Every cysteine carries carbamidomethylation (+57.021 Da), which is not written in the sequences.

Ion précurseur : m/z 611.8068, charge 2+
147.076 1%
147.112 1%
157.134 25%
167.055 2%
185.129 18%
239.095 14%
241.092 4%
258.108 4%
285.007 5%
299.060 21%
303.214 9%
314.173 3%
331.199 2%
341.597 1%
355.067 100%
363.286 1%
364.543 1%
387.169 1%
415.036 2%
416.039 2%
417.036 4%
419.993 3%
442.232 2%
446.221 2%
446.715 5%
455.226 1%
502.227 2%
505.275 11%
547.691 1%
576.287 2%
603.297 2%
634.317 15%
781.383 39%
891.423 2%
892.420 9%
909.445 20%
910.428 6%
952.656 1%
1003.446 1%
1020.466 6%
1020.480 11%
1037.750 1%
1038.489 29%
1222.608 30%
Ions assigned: 147.112 y1, 303.214 y2, 505.275 y4, 634.317 y5, 781.383 y6, 909.445 y7, 455.226 y7++, 1038.489 y8, 576.287 y9++, 185.129 b2, 314.173 b3, 442.232 b4, 891.423 y7-H2O, 892.420 y7-NH3, 446.221 y7-H2O++, 446.715 y7-NH3++, 1020.480 y8-H2O, 157.134 a2, 603.297 prec-NH3++, 1222.608 prec, 258.108 int EQ
Match: ALEQFESDRK
Reliability: high
Chemical formula: C52H83N15O19
Calculated monoisotopic mass: 1221.5990 Da
Error: +0.1 ppm
Backbone bonds with an ion: 8 of 9
Species: Trichoplusia ni
Neutral mass: 1221.599 Da
Residues the ladder does not order: S7-D8

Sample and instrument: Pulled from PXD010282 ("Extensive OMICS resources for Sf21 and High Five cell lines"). The study covers Spodoptera frugiperda and Trichoplusia ni. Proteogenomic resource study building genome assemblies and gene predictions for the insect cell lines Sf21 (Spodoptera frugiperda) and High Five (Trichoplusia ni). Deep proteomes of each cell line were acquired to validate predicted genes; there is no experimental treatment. Conditions of this sample: strain: High Five; material: cells; extract: tryptic peptides, high pH reversed-phase prefractionated; method: MaxQuant Andromeda peak list, HCD FTMS. enzyme=trypsin. Peaks come from MaxQuant's processed lists, in which most multiply charged fragments are given as 1+.